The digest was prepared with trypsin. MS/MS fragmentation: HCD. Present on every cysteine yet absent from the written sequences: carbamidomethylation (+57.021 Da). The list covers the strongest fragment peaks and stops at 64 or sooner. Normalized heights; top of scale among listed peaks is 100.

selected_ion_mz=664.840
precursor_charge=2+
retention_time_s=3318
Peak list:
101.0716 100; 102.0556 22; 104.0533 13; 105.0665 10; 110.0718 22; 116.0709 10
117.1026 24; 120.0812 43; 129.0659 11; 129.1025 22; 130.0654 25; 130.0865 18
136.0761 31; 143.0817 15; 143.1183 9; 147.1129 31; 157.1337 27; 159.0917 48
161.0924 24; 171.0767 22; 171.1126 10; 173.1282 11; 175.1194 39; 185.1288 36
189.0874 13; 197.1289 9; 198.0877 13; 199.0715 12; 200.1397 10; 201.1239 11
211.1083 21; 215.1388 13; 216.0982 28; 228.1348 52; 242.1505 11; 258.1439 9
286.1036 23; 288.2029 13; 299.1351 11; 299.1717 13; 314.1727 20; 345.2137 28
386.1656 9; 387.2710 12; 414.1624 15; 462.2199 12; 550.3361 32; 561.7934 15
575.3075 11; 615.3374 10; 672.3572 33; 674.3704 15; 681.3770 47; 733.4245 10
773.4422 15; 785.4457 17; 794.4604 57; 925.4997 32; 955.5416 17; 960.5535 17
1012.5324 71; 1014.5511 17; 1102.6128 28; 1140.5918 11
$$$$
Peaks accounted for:
y1	175.1194
y2	288.2029
y3	387.2710
y4	550.3361
y5	681.3770
y6	794.4604
y7	925.4997
y8	1012.5324
y9	1140.5918
b2	189.0874
y9-H2O^2	561.7934
b2-H2O	171.0767
b3-H2O	299.1351
b4-H2O	386.1656
a2	161.0924
imm Q	101.0716
imm M	104.0533
imm Y	136.0761
Peptide call: TSQSMLMYVIR (secure)
Modifications: none
Elemental formula: C57H97N15O17S2
Calculated monoisotopic mass: 1327.6628 Da
Share of listed intensity explained: 38%
Bonds covered: 9 of 10
Neutral mass: 1327.665 Da
Residues whose order the peaks leave open: T1-S2
Another precursor seems to contribute: LAELQVVLDAEK, charge 2, m/z 664.38; its peaks: y1 147.1129, b2 185.1288, b3 314.1727, y4 462.2199, y5 575.3075, y6 674.3704, y7 773.4422